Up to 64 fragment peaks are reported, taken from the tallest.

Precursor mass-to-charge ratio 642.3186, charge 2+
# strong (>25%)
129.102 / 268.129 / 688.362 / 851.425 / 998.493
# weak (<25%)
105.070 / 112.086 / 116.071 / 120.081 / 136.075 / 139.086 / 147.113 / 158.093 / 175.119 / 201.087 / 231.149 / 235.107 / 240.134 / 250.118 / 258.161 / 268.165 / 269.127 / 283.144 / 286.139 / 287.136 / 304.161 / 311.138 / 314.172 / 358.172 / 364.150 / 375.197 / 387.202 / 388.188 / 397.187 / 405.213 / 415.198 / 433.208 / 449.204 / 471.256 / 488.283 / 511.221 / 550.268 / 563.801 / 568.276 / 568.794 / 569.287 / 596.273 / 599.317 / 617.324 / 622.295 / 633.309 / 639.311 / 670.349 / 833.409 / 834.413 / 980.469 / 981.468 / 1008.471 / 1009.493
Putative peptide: (fo)-EKFYAELAER, 0.85; anything else, 0.15
Modifications: formylation on the N-terminus; Mass error: +2.6 ppm; Cleavages seen: 9 of 9; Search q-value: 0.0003; Protein: Cytochrome c oxidase subunit 9, mitochondrial (COX9, P07255); Position in protein: 45-54; Observed mass: 1282.623 Da; Order not shown by the fragments: none
Marked peaks: y(1) (175.119); y(2) (304.161); y(3) (375.197); y(4) (488.283); y(5) (617.324); y(6) (688.362); y(7) (851.425); y(8) (998.493); y(9)++ (563.801); b(2) (286.139); b(3) (433.208); b(4) (596.273); b(8) (980.469); y(1)-NH3 (158.093); y(2)-NH3 (287.136); y(3)-NH3 (358.172); y(4)-NH3 (471.256); y(5)-H2O (599.317); y(6)-H2O (670.349); y(7)-H2O (833.409); y(8)-NH3 (981.468); b(2)-H2O (268.129); b(3)-H2O (415.198); a(3) (405.213); a(4) (568.276); precursor-H2O++ (633.309); int. AE (201.087); int. YA (235.107); int. FY-CO (283.144); int. FY (311.138); int. AEL (314.172); int. YAE (364.150); int. FYAE (511.221); imm R-NH3 (112.086); imm F (120.081); imm Y (136.075)

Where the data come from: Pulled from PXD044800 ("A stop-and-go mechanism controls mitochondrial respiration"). The sample analysed here came from Saccharomyces cerevisiae. Conditions of this sample: material: mitochondria. Protease for the digest: trypsin. Data were collected on Orbitrap Exploris 480.